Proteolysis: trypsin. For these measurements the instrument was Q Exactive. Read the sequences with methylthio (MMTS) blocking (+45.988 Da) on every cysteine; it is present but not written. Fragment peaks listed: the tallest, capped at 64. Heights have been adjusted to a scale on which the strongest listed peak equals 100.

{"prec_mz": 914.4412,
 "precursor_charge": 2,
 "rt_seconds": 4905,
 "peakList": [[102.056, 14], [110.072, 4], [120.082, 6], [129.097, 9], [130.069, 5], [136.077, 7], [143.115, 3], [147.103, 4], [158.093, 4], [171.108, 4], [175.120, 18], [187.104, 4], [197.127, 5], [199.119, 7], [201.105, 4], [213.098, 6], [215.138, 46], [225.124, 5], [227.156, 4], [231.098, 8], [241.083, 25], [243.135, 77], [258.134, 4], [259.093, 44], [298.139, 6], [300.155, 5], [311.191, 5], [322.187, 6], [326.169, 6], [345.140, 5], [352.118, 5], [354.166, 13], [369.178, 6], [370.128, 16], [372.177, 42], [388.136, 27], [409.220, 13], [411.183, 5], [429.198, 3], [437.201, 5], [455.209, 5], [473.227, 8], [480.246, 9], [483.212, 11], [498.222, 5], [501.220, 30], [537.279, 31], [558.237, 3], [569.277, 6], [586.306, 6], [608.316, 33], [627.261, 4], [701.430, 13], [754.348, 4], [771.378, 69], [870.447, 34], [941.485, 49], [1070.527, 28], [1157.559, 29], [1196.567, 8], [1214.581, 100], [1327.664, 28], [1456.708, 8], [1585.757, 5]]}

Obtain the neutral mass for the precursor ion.
It comes to 1826.868 Da, via (m/z − 1.00728) × 2.

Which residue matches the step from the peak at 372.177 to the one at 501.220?
The peaks are 129.043 apart, matching glutamate (E) with residue mass 129.043.

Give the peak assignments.
175.12 y1 +R
322.19 y2 +F
409.22 y3 +S
537.28 y5 +GA
608.32 y6 +A
771.38 y7 +Y
870.45 y8 +V
941.49 y9 +A
1070.53 y10 +E
1157.56 y11 +S
1214.58 y12 +G
1327.66 y13 +L
1456.71 y14 +E
1585.76 y15 +E
243.14 b2 +IE
372.18 b3 +E
501.22 b4 +E
158.09 y1-NH3
754.35 y7-NH3
1196.57 y12-H2O
225.12 b2-H2O
354.17 b3-H2O
483.21 b4-H2O
215.14 a2
473.23 a4
231.10 EE-CO internal
241.08 EE-H2O internal
259.09 EE internal
300.16 ELG internal
345.14 GSEA internal
370.13 EEE-H2O internal
388.14 EEE internal
429.20 EELG internal
102.06 Imm-E
120.08 Imm-F
136.08 Imm-Y

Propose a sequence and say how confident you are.
- IEEELGSEAVYAGASFR (prob. 99%)